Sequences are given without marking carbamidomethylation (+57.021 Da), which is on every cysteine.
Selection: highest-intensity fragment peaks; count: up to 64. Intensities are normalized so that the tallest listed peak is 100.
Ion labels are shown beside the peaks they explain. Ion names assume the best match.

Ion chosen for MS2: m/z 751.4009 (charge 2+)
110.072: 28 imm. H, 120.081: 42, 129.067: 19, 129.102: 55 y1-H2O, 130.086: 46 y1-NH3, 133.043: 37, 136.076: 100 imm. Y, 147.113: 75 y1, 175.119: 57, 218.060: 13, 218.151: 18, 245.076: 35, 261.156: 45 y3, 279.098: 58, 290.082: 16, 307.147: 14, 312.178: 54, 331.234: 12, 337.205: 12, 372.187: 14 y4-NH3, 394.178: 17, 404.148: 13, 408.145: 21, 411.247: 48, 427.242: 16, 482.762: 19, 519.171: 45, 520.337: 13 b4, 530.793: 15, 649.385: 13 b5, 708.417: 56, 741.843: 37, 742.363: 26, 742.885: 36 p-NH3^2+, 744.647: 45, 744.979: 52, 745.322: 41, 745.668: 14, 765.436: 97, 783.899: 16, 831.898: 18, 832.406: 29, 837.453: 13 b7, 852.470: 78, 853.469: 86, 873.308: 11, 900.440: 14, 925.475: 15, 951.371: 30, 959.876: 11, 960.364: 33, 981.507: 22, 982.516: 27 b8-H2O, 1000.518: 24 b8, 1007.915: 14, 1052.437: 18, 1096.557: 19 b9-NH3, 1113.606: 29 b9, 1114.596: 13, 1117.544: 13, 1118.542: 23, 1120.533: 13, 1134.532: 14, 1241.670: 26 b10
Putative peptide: RHLIEMGYLQGGK
Conf.: very strong
PTMs: none | Formula: C66H108N20O18S | Theoretical neutral mass: 1500.7871 Da | Error: +0.1 ppm | Backbone bonds with an ion: 7 of 12 | From protein: N-acylneuraminate cytidylyltransferase (CMAS, Q8NFW8) | Order not fixed by the main ion series: R1-I4, M6-G7

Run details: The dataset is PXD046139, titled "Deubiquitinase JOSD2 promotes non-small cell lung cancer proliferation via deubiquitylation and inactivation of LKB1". In terms of species, the sample is from Homo sapiens. The proteins were cleaved with trypsin. The measurements used Q Exactive Plus as the mass spectrometer and HCD for fragmentation.